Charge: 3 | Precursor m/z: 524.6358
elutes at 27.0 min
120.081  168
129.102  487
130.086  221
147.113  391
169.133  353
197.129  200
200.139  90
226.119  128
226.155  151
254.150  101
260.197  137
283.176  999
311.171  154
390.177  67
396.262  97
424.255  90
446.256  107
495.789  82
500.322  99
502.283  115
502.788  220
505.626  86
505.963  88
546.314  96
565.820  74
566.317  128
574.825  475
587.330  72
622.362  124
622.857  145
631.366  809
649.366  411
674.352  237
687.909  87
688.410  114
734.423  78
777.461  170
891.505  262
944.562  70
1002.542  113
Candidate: GGT(-18.01)ILGTVNKGNFAIK
Reliability: good
Elemental formula: C71H118N20O20
Calculated monoisotopic mass: 1570.8831 Da
Precursor error: +1.6 ppm
Share of listed intensity explained: 83%
Cleavages seen: 11 of 15
Marked peaks: 120.081 imm. F; 129.102 y1-H2O; 130.086 y1-NH3; 147.113 y1; 169.133 internal T(-18.01)I-CO; 197.129 internal T(-18.01)I; 254.150 internal GT(-18.01)I; 260.197 y2; 283.176 a4; 311.171 b4; 390.177 internal GNFA; 396.262 a5; 424.255 b5; 446.256 y8++; 495.789 y9++; 505.626 y15+++; 505.963 y15+++ M+1; 546.314 y10++; 565.820 y11-H2O++; 566.317 y11-NH3++; 574.825 y11++; 622.362 y12-H2O++; 622.857 y12-NH3++; 631.366 y12++; 649.366 y6; 687.909 y13++; 688.410 y13++ M+1; 777.461 y7; 891.505 y8

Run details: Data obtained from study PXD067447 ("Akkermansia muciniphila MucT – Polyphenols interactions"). In terms of species, the sample is from Akkermansia muciniphila ATCC BAA-835. Sample details: strain: MucT (ATCC BAA-835); material: cells; medium: basal medium; treatment: vehicle control; time: 21 h. Cleavage enzyme: trypsin. MS/MS on Orbitrap Exploris 480, fragmentation by HCD.